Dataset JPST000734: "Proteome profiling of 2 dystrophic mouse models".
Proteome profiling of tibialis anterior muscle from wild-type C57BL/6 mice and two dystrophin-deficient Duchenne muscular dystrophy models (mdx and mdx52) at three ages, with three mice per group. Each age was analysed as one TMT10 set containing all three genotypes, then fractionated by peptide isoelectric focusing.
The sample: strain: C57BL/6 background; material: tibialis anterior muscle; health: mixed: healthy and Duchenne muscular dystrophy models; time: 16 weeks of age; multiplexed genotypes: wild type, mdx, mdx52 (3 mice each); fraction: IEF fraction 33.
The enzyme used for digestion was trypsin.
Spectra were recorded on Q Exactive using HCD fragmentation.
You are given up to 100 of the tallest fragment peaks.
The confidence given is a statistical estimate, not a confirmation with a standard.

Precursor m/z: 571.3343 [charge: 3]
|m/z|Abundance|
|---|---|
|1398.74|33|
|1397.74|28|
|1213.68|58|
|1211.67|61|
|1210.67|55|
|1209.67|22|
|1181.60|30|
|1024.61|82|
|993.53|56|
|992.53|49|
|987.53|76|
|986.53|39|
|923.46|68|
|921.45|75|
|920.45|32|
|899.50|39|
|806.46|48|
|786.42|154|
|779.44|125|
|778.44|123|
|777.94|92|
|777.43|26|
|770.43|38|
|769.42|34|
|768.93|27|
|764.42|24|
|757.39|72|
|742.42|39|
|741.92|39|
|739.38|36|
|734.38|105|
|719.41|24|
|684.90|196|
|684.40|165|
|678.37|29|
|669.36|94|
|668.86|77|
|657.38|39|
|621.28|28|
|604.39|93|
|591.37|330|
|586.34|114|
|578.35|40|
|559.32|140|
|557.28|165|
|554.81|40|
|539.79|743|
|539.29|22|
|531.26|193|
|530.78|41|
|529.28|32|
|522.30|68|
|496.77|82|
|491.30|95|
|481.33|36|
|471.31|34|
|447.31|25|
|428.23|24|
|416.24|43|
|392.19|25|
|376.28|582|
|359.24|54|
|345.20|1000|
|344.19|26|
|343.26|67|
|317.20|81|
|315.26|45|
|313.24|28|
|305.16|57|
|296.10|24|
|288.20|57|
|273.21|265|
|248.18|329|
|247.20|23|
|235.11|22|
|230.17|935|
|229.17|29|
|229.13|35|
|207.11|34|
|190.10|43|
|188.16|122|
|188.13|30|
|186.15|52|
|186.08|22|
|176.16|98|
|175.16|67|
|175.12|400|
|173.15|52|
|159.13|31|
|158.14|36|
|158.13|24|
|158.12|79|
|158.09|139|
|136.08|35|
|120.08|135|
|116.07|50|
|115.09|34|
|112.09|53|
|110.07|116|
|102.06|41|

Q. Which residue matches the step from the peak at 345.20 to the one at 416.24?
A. The interval measures 71.04 and matches alanine (A), residue mass 71.04.

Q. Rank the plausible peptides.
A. [+229.1629]-N[+0.9840]ADGYK[+229.1629]LDK[+229.1629] - 99%

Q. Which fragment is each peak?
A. 136.08 (immonium Y), 230.17 (tag ion), 317.20 (a1), 345.20 (b1), 376.28 (y1), 416.24 (b2), 481.33 (y4(2+)), 491.30 (y2), 531.26 (b3), 554.81 (b6(2+)), 578.35 (internal GYK[+229.1629]), 591.37 (y6(2+)), 604.39 (y3), 668.86 (b8(2+)), 669.36 (b8(2+) iso1), 684.40 (y8(2+)), 684.90 (y8(2+) iso1)

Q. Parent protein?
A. Eukaryotic translation initiation factor 3 subunit B (Eif3b, Q8JZQ9), residues 238 to 246.